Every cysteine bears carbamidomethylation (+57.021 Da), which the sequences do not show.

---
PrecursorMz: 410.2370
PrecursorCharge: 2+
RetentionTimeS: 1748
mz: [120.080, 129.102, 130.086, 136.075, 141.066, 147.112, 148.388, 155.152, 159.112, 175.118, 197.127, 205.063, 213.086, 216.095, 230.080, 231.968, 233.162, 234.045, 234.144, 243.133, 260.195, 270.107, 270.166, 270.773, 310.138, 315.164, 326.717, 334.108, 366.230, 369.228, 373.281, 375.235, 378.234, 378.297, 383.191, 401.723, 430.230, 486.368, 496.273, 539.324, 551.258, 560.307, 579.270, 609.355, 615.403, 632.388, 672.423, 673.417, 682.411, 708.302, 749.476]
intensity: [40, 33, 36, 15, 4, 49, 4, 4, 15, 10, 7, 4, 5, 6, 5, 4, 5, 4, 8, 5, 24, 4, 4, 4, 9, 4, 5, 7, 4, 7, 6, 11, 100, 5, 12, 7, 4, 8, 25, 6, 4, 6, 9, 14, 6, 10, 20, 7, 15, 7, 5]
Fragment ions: y1-H2O = 129.102, y1-NH3 = 130.086, b2-CH4SO = 141.066, y1 = 147.112, b2 = 205.063, y2 = 260.195, b3-CH4SO = 270.107, b3 = 334.108, y3 = 373.281, precursor-CH4SO(2+) = 378.234, b4-CH4SO = 383.191, precursor-NH3(2+) = 401.723, y4 = 486.368, b5-CH4SO = 496.273, b6-CH4SO = 609.355, y5 = 615.403, y6 = 672.423
Proposed peptide: M[Oxidation]GELLLK (very high, 99%)
Mods: oxidation on M1; Elemental formula: C36H66N8O11S; Intensity explained: 58%; Bonds covered: 6 of 6; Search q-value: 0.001; Source protein: Sjogren's syndrome/scleroderma autoantigen 1 (Autoantigen p27) (CELE_Y39A1A.3, G5EEN7); Location: 61-67

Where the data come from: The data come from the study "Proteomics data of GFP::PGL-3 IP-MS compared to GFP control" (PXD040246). Sample source (organism): Caenorhabditis elegans. Sample details: material: embryos; treatment: heat stress (26 °C); extract: GFP-Trap immunoprecipitation. Digested with trypsin. Fragmentation was carried out by HCD, with Orbitrap Exploris 480 as the instrument.